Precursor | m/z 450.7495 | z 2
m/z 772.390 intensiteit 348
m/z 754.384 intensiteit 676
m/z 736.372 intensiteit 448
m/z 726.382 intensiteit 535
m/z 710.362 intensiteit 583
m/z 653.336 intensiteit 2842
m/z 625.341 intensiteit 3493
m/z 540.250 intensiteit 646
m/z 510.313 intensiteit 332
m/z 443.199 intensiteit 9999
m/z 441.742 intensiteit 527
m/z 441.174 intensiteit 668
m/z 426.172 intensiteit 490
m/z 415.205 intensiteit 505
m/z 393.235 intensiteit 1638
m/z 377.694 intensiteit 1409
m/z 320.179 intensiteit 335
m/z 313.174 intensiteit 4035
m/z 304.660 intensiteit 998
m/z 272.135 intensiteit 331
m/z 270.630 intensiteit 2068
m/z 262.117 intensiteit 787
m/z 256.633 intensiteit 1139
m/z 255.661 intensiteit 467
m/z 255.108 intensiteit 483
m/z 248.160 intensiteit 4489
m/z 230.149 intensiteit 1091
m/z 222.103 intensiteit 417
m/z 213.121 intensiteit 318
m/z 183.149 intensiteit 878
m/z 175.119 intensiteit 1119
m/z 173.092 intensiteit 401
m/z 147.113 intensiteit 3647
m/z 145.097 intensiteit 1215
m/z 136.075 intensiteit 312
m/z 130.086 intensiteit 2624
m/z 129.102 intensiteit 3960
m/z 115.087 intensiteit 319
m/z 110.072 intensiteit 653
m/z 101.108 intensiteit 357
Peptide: DRGNPITK
Estimated confidence: secure, 99%
Molecular formula: C37H65N13O13 | Mass error: +2.2 ppm | Matched intensity: 75% | Bond coverage: 6 of 7 | Order not shown by the fragments: G3-N4
Ion assignments:
101.108  immonium K
129.102  y1-H2O
130.086  y1-NH3
147.113  y1
222.103  b4^2+
230.149  y2-H2O
248.160  y2
255.108  b2-NH3
262.117  b5-NH3^2+
270.630  b5^2+
272.135  b2
377.694  b7^2+
393.235  y7^2+
415.205  a4
426.172  b4-NH3
441.742  precursor-H2O^2+
443.199  b4
540.250  b5
625.341  a6
653.336  b6
736.372  b7-H2O
754.384  b7

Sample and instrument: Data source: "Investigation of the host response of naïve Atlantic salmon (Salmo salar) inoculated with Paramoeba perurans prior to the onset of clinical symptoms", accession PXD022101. Origin (species): Salmo salar. For digestion, trypsin was used. Mass spectrometer: Q Exactive. Fragmentation method: HCD.